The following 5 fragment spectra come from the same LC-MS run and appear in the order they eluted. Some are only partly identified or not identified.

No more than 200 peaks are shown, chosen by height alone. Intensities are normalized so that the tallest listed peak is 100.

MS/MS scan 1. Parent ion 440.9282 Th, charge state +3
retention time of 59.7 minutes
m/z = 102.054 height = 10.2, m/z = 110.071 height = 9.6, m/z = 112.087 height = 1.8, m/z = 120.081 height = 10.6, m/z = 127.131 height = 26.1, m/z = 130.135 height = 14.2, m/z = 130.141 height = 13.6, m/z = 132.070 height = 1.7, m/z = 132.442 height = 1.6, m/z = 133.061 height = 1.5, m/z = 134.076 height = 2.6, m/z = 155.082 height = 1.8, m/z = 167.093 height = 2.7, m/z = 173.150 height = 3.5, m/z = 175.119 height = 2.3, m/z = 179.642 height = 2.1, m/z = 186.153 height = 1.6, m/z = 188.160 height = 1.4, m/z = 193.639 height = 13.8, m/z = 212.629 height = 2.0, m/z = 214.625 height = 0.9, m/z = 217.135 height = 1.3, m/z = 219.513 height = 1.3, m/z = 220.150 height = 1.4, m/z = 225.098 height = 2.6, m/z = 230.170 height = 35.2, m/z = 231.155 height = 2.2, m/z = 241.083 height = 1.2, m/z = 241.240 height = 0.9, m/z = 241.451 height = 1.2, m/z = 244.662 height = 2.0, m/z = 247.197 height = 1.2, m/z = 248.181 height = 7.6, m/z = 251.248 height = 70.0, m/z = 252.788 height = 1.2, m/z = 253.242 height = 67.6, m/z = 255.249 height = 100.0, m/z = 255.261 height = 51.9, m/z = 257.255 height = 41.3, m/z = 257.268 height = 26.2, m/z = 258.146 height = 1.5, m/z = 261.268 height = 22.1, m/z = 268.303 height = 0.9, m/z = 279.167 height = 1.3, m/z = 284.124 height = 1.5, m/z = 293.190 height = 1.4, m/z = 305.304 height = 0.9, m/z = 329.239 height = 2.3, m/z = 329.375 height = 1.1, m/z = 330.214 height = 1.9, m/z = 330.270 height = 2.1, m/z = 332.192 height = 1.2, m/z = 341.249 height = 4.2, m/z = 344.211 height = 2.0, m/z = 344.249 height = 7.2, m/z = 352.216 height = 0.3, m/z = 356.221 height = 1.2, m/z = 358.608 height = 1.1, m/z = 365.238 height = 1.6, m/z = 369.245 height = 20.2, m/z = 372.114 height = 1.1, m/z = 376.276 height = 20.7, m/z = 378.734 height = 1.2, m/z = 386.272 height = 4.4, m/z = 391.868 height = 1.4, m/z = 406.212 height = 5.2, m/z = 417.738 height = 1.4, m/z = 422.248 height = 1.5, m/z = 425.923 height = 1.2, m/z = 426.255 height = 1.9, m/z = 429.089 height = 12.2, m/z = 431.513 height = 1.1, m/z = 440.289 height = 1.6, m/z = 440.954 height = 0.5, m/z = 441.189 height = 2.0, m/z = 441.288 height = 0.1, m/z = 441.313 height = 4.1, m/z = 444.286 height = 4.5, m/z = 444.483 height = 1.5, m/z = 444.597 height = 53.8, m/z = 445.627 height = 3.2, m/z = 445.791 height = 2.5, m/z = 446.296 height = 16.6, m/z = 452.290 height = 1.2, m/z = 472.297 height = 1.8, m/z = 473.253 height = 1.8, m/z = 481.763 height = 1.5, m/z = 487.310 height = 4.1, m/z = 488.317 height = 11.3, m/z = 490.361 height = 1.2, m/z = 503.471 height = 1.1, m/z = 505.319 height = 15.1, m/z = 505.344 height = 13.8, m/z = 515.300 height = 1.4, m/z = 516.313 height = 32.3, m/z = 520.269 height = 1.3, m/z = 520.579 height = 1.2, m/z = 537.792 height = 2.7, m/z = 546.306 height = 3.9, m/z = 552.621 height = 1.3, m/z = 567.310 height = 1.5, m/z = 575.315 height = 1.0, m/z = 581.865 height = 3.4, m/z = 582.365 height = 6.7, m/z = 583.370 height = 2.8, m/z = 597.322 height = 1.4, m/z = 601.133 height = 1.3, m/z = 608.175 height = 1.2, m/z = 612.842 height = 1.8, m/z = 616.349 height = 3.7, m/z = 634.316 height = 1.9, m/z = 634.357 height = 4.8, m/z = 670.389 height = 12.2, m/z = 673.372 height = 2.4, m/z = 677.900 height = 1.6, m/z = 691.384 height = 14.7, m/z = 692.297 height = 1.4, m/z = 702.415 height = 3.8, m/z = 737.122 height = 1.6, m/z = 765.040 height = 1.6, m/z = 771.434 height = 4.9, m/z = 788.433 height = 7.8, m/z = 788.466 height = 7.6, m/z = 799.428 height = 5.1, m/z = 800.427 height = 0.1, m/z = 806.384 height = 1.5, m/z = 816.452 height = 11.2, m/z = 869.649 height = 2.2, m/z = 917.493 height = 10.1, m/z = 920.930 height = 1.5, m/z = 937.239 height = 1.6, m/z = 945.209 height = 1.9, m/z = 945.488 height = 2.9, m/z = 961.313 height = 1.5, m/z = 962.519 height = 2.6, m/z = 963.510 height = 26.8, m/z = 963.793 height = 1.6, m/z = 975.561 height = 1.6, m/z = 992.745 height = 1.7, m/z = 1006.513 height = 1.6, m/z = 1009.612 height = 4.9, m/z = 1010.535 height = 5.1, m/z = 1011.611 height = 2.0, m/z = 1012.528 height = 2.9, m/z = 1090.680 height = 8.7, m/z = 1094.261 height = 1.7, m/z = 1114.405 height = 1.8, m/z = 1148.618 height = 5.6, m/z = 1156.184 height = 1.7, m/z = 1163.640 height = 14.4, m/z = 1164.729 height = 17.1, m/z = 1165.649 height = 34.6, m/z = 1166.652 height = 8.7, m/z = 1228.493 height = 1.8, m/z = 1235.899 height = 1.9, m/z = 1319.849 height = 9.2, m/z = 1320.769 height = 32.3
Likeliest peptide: (tmt)-RFPGEEK(tmt) [highly likely]
Chemical formula: C54[13C]8H99N13[15N]2O16 | Explained intensity: 28% | Precursor neutral mass: 1319.763 Da
Fragment ions: 102.05 (immonium E), 112.09 (immonium R-NH3), 120.08 (immonium F), 127.13 (reporter ion), 130.14 (reporter ion), 130.14 (reporter ion), 193.64 (b1++), 230.17 (cleaved tag), 344.21 (b4++), 376.28 (y1), 386.27 (b1), 473.25 (b6++), 487.31 (y2-H2O), 505.32 (y2), 505.34 (a2), 516.31 (b2-NH3), 616.35 (y3-H2O), 634.36 (y3), 670.39 (b4-NH3), 673.37 (y4-H2O), 691.38 (y4), 788.43 (y5), 788.47 (a5), 799.43 (b5-NH3), 800.43 (b5-NH3 13C), 816.45 (b5), 917.49 (y6-H2O), 945.49 (b6), 1320.77 (p)

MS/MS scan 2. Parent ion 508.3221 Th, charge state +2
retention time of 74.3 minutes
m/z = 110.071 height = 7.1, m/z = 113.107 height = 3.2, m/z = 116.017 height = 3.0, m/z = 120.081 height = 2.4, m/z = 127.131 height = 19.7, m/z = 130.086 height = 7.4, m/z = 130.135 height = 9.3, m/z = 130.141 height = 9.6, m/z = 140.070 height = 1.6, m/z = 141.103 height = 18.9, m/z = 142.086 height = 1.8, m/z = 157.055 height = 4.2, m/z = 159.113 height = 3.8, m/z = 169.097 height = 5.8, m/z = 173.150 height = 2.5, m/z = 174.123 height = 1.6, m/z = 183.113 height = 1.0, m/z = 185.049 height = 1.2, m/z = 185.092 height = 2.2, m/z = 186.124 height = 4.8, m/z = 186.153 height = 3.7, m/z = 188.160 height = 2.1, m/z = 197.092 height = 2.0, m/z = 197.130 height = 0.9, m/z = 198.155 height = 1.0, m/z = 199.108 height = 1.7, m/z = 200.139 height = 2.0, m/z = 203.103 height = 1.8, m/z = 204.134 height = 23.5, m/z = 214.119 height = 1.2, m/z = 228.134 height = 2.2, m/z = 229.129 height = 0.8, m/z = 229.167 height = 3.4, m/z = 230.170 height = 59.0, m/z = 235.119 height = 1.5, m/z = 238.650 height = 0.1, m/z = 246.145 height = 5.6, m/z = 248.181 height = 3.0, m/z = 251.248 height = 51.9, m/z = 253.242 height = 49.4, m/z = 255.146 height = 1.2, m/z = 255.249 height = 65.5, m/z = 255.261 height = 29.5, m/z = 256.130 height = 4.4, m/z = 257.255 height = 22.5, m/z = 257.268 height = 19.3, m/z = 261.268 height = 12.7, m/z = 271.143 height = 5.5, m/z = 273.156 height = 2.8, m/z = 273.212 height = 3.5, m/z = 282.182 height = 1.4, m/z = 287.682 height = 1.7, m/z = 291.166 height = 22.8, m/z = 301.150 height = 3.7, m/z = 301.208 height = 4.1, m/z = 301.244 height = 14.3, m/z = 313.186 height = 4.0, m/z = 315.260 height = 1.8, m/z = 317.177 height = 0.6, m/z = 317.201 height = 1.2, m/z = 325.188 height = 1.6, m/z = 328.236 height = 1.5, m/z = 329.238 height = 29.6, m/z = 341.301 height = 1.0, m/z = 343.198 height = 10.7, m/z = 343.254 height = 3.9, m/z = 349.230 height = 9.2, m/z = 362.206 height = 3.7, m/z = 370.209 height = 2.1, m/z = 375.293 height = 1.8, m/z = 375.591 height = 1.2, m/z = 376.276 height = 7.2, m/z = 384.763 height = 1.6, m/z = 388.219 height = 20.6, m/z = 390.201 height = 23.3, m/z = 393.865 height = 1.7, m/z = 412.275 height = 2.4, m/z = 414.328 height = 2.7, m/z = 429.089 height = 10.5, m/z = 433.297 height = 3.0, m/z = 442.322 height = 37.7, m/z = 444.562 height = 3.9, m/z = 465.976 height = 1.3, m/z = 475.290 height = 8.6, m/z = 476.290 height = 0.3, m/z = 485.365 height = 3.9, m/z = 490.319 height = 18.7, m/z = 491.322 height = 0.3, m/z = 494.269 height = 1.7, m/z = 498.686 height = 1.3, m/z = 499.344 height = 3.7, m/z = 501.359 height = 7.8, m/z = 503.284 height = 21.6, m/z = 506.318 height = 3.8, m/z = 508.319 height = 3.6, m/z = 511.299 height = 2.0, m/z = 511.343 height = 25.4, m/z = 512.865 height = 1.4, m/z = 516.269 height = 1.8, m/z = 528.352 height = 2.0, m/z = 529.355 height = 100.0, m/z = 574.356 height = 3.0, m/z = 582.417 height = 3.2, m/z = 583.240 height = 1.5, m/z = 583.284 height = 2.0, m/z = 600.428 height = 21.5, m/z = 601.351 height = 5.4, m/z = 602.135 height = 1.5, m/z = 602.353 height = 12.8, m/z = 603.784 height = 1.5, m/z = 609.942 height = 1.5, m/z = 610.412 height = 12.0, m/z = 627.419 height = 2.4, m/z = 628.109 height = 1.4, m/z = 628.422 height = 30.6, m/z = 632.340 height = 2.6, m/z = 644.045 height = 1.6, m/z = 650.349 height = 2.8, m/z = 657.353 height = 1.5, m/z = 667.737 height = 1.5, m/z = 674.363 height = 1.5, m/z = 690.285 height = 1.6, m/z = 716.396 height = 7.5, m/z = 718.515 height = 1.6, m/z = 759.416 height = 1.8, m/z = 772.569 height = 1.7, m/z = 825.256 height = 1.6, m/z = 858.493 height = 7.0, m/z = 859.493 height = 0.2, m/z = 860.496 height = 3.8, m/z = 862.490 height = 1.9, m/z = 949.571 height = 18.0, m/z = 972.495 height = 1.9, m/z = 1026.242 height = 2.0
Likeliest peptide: not identified
Precursor neutral mass: 1014.630 Da

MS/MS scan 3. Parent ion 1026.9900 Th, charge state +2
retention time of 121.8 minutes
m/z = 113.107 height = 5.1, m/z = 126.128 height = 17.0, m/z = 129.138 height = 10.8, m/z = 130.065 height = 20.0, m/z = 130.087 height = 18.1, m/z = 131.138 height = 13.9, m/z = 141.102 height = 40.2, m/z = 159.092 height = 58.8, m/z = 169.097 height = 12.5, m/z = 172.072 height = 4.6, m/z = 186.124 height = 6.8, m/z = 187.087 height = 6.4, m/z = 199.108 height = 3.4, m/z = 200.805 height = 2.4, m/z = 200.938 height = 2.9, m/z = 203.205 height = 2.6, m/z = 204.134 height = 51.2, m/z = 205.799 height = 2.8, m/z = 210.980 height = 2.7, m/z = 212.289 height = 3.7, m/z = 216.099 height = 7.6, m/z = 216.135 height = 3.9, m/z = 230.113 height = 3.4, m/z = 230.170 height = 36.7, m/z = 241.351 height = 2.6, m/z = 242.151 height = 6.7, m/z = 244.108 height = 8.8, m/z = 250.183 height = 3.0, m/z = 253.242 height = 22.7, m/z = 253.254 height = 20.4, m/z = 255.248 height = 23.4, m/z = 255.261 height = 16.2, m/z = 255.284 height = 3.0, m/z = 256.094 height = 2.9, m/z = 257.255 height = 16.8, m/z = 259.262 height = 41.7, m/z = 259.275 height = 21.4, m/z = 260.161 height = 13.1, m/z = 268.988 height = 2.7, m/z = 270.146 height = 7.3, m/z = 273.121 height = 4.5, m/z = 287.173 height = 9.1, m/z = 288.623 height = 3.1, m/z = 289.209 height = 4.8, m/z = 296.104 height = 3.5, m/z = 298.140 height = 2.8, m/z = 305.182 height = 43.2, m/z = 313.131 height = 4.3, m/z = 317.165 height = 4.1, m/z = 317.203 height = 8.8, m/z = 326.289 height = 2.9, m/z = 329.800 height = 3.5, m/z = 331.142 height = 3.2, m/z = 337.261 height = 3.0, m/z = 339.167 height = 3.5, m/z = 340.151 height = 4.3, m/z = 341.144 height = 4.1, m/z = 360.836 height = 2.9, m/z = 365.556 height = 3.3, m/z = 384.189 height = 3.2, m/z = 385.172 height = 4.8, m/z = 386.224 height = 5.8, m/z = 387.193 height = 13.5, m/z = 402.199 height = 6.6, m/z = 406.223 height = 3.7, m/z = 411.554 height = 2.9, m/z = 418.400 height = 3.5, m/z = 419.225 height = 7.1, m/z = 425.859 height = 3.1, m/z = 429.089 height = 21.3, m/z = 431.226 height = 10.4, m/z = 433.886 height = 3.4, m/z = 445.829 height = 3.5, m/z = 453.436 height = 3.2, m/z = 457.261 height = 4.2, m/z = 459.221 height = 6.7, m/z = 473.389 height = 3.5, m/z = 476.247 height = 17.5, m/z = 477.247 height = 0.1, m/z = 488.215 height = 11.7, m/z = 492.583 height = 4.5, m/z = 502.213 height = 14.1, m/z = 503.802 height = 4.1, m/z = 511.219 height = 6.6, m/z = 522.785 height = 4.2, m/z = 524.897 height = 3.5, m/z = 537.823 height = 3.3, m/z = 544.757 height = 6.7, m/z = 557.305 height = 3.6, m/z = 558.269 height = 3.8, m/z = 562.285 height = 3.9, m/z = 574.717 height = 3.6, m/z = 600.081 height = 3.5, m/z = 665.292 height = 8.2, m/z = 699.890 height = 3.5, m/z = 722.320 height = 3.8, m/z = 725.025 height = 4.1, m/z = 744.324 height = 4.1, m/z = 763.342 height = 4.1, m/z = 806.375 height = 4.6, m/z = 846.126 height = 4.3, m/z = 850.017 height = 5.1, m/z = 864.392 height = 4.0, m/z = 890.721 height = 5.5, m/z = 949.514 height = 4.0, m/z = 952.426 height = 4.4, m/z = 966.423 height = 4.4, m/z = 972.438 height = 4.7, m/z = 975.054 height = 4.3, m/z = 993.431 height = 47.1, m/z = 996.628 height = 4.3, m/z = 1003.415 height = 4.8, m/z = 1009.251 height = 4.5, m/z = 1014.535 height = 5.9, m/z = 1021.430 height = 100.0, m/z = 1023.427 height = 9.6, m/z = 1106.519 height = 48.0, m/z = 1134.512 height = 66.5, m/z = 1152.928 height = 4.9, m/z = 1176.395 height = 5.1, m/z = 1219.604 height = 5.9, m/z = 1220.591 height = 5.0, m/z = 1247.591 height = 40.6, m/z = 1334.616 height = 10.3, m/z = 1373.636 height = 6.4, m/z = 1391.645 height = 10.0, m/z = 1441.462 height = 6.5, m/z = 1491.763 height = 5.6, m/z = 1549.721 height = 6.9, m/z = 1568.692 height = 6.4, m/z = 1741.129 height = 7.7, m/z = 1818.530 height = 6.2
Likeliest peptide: unassigned
Precursor neutral mass: 2051.965 Da

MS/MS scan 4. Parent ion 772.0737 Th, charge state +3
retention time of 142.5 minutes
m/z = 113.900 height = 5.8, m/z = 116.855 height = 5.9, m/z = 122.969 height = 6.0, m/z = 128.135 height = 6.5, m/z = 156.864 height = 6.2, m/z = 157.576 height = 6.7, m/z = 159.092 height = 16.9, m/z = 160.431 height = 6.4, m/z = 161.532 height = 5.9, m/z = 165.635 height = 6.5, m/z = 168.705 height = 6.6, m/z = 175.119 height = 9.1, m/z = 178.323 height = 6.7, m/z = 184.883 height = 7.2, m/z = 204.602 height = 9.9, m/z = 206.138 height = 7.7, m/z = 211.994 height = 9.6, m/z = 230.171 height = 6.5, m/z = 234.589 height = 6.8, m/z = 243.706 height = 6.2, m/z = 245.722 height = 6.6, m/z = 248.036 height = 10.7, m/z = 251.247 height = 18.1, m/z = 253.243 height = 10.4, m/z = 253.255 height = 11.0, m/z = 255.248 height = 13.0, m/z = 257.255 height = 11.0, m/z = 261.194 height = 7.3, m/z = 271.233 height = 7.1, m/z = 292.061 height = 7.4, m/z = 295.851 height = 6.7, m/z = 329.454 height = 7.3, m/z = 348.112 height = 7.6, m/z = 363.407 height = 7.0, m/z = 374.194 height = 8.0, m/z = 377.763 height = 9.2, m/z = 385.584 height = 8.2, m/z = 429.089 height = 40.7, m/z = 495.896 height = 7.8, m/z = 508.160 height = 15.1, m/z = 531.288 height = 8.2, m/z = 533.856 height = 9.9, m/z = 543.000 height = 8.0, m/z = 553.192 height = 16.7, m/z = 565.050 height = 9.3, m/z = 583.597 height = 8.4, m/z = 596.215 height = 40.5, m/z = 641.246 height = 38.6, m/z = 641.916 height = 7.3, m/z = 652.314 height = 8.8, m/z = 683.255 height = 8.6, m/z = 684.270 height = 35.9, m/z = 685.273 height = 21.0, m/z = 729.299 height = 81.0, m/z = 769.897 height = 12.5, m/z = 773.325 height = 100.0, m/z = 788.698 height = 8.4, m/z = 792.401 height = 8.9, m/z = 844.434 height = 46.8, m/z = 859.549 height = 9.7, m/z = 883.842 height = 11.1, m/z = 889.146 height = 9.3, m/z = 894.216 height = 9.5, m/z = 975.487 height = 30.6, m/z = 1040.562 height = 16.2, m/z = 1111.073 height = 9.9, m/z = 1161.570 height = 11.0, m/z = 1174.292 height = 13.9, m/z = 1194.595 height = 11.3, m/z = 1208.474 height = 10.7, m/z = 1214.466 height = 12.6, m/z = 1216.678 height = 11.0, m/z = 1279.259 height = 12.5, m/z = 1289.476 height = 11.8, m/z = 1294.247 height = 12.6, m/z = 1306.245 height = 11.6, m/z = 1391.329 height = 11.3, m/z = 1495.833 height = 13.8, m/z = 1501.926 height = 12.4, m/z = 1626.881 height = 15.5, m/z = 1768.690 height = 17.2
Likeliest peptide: (tmt)-GLSNGEGPVIWPSPYGVAER [highly likely]
Chemical formula: C102[13C]4H161N26[15N]O31 | Explained intensity: 13% | Precursor neutral mass: 2313.199 Da
Fragment ions: 128.14 (reporter ion), 159.09 (immonium W), 175.12 (y1), 230.17 (cleaved tag), 531.29 (y5), 844.43 (b7), 975.49 (y9), 1040.56 (b9), 1161.57 (y10)

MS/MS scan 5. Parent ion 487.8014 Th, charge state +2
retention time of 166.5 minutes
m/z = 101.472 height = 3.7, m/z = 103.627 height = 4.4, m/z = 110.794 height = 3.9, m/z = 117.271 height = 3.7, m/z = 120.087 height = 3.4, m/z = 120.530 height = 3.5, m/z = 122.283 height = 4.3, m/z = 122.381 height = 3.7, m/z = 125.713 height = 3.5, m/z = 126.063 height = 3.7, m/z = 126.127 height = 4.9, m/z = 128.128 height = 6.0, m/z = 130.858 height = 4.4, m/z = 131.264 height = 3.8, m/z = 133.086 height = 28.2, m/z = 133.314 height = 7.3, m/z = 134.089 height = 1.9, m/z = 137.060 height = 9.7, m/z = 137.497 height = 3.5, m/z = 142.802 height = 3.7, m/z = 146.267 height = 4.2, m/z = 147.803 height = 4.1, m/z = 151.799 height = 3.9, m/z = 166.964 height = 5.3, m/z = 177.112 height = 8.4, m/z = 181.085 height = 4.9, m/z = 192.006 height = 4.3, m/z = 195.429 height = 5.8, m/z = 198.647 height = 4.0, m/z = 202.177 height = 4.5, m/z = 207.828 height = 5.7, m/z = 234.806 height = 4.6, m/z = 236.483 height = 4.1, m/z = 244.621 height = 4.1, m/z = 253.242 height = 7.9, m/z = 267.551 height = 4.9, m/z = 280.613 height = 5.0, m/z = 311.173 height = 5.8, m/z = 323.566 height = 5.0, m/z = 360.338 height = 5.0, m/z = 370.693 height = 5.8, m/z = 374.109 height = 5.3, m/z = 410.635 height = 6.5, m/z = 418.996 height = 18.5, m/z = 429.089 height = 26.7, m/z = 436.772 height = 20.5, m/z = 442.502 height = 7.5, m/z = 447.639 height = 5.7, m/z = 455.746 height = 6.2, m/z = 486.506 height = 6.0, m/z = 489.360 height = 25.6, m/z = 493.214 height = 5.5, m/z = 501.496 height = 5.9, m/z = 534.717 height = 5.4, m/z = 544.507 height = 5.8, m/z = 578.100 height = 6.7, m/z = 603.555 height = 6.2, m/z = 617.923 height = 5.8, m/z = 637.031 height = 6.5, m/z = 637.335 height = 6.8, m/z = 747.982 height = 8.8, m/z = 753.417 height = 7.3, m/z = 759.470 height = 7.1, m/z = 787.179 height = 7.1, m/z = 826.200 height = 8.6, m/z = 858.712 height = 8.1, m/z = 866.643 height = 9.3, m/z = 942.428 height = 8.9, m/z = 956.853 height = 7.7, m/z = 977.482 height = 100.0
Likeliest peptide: not identified
Precursor neutral mass: 973.588 Da

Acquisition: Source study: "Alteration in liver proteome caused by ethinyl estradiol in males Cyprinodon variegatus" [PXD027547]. Organism of origin: Cyprinodon variegatus. The sample: run type: fraction series; material: liver; sex: male; TMT mix: 5 ethinyl estradiol 100 ng/L pools and 5 solvent control (DMSO) pools; time: 7 days exposure. Proteins were cut into peptides with trypsin. Spectrometer: LTQ Orbitrap Elite.